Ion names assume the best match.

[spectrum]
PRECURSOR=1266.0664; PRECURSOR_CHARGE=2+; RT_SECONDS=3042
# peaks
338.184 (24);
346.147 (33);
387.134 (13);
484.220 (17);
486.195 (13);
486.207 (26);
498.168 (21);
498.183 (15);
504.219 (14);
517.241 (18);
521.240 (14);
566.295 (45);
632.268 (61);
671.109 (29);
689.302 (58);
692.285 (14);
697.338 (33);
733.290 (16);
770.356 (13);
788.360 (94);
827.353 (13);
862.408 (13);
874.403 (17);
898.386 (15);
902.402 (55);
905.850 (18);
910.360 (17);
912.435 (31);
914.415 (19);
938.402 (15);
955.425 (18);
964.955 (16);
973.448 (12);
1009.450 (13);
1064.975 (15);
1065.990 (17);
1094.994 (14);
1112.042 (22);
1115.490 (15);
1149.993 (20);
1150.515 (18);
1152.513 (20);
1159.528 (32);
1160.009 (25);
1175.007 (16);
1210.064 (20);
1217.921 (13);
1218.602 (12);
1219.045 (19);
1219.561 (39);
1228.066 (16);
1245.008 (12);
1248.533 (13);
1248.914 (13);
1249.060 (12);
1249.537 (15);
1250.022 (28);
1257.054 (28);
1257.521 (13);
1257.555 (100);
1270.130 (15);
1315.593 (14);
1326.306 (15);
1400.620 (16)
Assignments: 346.147 b3, 486.207 b5-H2O, 504.219 b5, 632.268 b6, 689.302 b7, 697.338 y5, 770.356 b8-H2O, 788.360 b8, 902.402 b9, 912.435 y7, 955.425 b10-H2O, 973.448 b10, 1009.450 y8-NH3, 1064.975 y19++, 1149.993 y21-H2O++, 1150.515 y21-NH3++, 1257.054 p-H2O++, 1257.555 p-NH3++, 1315.593 y11, 1400.620 b14-H2O
Proposed sequence: DVMGTQGVNANETTSNNTM(ox)EVFR (0.99)
Modified residues: oxidation on M19; Calculated mass: 2530.1064 Da; Error: +4.7 ppm; Neutral mass: 2530.118 Da

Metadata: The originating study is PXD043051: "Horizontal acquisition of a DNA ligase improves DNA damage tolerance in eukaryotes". The sample comes from Adineta vaga. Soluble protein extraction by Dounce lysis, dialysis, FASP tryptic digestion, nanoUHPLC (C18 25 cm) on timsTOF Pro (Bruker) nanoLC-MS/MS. Experimental condition: material: whole animal soluble protein extract. The digest was prepared with trypsin. The data come from timsTOF Pro.